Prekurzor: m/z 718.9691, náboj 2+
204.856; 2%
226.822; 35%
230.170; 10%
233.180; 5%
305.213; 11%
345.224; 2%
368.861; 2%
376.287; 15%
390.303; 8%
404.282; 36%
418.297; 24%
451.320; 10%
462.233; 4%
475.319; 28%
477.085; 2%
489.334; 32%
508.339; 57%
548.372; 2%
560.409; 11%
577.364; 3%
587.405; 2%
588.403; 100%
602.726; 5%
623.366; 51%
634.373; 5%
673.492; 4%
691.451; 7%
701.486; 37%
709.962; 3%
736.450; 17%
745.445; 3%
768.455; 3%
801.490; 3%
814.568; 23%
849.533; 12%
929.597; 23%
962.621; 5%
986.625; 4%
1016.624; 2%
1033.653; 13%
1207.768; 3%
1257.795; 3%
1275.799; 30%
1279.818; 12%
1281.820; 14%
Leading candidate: (ac)-K(tmtpro)LIIDGK(tmtpro)
Probability: 55%
Competing matches: (ac)-K(tmtpro)LIIGDK(tmtpro) (20%)
Two adjacent residues could be the other way round.
Measured neutral mass: 1435.924 Da
Fragment ions for the leading candidate: 305.213 cleaved tag, 451.320 y1, 475.319 b1, 508.339 y2, 560.409 a2, 588.403 b2, 623.366 y3, 673.492 a3, 701.486 b3, 709.962 precursor-H2O^2+, 736.450 y4, 814.568 b4, 849.533 y5, 929.597 b5, 962.621 y6, 986.625 b6

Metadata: Sample origin: Bdellovibrio bacteriovorus HD100. Recorded for this sample: strain: HD100 and K-12 MG1655; material: cell pellet; genotype: wild type; medium: Ca/HEPES buffer. The peptides result from digestion with trypsin. Instrument used: Orbitrap Fusion Lumos.